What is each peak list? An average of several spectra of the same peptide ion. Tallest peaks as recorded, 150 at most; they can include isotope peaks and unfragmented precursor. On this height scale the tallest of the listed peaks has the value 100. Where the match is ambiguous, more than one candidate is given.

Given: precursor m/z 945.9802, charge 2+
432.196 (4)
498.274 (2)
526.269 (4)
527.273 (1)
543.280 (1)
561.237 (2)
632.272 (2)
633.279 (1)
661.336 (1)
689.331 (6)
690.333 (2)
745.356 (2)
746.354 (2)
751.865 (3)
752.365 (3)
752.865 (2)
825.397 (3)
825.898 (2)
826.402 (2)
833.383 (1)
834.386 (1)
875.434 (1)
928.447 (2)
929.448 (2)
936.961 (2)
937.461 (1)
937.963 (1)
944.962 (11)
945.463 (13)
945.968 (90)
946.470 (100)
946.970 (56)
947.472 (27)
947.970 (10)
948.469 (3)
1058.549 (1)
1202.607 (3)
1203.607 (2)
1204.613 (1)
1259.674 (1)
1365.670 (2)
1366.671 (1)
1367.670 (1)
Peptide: AAVFHYGSISLIAEPC(cam)R
Estimated confidence: 0.99
Modified residues: carbamidomethylation on C16
Molecular formula: C85H131N23O24S
Calculated monoisotopic mass: 1889.9458 Da
Backbone bonds with an ion: 9 of 16
From protein: Fructokinase-1 (FRK1, Q6XZ79)
Protein positions: 132-148
Species: Zea mays
Order not shown by the fragments: A1-V3, G7-S8, I9-L11, P15-R17
Fragment assignments:
  432.196 y3
  498.274 a5
  526.269 b5
  527.273 b5 isotope
  561.237 y4
  632.272 y5
  633.279 y5 isotope
  661.336 a6
  689.331 b6
  690.333 b6 isotope
  745.356 y6
  746.354 y6 isotope
  751.865 y13++
  752.365 y13++ isotope
  752.865 y13++ 2nd isotope
  825.397 y14++
  825.898 y14++ isotope
  826.402 y14++ 2nd isotope
  833.383 b8
  834.386 b8 isotope
  928.447 b9-H2O
  929.448 b9-H2O isotope
  936.961 precursor-H2O++
  937.461 precursor-H2O++ isotope
  937.963 precursor-H2O++ 2nd isotope
  945.968 precursor++
  946.470 precursor++ isotope
  946.970 precursor++ 2nd isotope
  947.472 precursor++ 3rd isotope
  1058.549 y9
  1202.607 y11
  1203.607 y11 isotope
  1204.613 y11 2nd isotope
  1365.670 y12
  1366.671 y12 isotope
  1367.670 y12 2nd isotope

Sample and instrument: The origin of the sample is Zea mays. MS2 fragmentation method: CID.